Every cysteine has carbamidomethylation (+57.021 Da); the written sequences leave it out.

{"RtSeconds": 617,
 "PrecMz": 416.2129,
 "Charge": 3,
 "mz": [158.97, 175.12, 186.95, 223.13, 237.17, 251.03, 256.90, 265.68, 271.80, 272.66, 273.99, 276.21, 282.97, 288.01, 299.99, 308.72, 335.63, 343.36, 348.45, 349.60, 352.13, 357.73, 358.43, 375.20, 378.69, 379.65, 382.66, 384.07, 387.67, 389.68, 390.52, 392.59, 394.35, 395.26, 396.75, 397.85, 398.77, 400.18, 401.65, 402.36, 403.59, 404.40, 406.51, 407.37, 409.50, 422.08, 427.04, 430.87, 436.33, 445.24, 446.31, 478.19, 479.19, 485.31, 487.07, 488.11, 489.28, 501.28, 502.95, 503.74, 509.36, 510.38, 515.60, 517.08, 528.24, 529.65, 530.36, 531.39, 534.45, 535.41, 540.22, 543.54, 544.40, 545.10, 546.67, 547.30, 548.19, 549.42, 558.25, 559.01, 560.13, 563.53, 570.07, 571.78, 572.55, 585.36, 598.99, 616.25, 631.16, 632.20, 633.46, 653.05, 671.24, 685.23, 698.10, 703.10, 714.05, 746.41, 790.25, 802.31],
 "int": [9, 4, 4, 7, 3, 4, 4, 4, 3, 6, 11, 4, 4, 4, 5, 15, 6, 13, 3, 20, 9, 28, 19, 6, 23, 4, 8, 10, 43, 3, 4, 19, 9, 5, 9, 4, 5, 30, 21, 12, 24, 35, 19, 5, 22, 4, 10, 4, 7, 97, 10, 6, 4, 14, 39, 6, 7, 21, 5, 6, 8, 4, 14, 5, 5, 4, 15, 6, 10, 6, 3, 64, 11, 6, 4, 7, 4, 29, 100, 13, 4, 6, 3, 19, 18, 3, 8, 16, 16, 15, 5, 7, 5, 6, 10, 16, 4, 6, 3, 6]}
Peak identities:
308.72,b5²⁺
343.36,b6-H2O²⁺
352.13,b6²⁺
384.07,b3-H2O
401.65,b7²⁺
445.24,y4
446.31,y4 M+1
501.28,b4 or y9²⁺
558.25,y10²⁺
616.25,b5
631.16,y6
703.10,b6
746.41,y7
802.31,b7
Candidates:
1. MNRVDSVSPNK (99%)
Calculated monoisotopic mass: 1245.6136 Da; Mass error: +2.6 ppm; Bonds covered: 5 of 10; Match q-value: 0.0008; Protein: Translation initiation factor IF-2 (infB, A0A2T5IKA0); Taxon: Trichococcus patagoniensis; Residues the ladder does not order: N2-V4, S8-K11

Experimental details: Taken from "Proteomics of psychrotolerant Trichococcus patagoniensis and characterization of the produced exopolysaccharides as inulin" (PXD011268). Sample origin: Trichococcus patagoniensis. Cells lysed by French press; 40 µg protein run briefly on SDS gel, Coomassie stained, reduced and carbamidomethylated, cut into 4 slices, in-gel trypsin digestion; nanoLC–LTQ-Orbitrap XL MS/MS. Experimental condition: strain: DSM 18806T; material: cells; treatment: growth at 0 °C; extract: French press lysate, in-gel tryptic digest; fraction: gel slice a. Cleaved with trypsin. Fragmentation method: CID. Fragment tolerance: 0.5 m/z.